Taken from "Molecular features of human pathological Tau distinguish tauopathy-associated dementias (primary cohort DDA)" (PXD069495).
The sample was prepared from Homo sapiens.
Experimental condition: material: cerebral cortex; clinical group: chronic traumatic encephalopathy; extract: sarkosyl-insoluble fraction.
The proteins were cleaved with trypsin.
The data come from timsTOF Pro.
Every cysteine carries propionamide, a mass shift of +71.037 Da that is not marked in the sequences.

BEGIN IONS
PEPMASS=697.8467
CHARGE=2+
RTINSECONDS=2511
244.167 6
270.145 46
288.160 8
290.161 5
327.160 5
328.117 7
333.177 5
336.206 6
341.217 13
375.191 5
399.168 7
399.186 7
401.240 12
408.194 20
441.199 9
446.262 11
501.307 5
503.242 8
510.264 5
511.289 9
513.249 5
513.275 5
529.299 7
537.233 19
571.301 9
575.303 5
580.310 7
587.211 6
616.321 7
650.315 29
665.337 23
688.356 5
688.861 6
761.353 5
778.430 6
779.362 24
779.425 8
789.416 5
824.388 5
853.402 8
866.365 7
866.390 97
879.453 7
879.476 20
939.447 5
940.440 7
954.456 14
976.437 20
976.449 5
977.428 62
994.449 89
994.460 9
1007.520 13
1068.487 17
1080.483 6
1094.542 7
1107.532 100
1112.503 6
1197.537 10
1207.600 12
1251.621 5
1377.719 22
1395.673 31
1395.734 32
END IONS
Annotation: y3 at 408.194, y4 at 537.233, y5 at 650.315, y6 at 779.362, y7 at 866.390, y8 at 994.449, y9 at 1107.532, b3 at 288.160, b4 at 401.240, b5 at 529.299, b6 at 616.321, y6-H2O at 761.353, y8-H2O at 976.437, y8-NH3 at 977.428, b3-H2O at 270.145, b5-H2O at 511.289, a5 at 501.307, int(VLQ) at 341.217
Peptide call: STVLQSELESCK - confident, 99%
Error: +2.1 ppm
Intensity explained: 57%
Backbone bonds with an ion: 7 of 11
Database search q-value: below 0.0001
From protein: Geranylgeranyl transferase type-2 subunit alpha (RABGGTA, Q92696)
Species: Homo sapiens